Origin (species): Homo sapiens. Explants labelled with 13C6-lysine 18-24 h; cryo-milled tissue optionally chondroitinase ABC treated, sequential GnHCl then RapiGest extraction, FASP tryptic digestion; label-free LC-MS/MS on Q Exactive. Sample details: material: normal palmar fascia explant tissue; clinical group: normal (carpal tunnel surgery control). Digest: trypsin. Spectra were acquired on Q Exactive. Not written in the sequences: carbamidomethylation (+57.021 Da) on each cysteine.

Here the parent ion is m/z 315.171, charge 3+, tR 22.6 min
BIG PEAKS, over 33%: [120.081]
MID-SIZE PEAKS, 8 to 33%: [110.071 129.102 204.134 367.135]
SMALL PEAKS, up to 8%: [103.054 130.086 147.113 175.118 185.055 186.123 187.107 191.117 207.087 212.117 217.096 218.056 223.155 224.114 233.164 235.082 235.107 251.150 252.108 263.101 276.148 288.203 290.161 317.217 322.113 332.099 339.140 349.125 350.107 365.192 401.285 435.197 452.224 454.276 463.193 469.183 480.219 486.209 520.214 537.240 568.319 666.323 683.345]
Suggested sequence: LFDNHLGK (99%)
Molecular formula: C43H66N12O12
Monoisotopic mass: 942.4923 Da
Explained intensity: 79%
Cleavages seen: 6 of 7
Source protein: Myosin-7 (MYH7, P12883)
Residues: 552-559
Organism: Homo sapiens
Observed mass: 942.491 Da
Order taken from the database: L1-F2
Fragment matches: immonium H 110.071, immonium F 120.081, y1-H2O 129.102, y1-NH3 130.086, y1 147.113, y2-H2O 186.123, y2-NH3 187.107, y2 204.134, internal-HL-CO 223.155, internal-NH-CO 224.114, a2 233.164, internal-FD-CO 235.107, internal-HL 251.150, internal-NH 252.108, internal-FD 263.101, y5-NH3^2 276.148, y3 317.217, internal-NHL 365.192, internal-DNH 367.135, y4 454.276, internal-DNHL 480.219, y5 568.319, y6-NH3 666.323, y6 683.345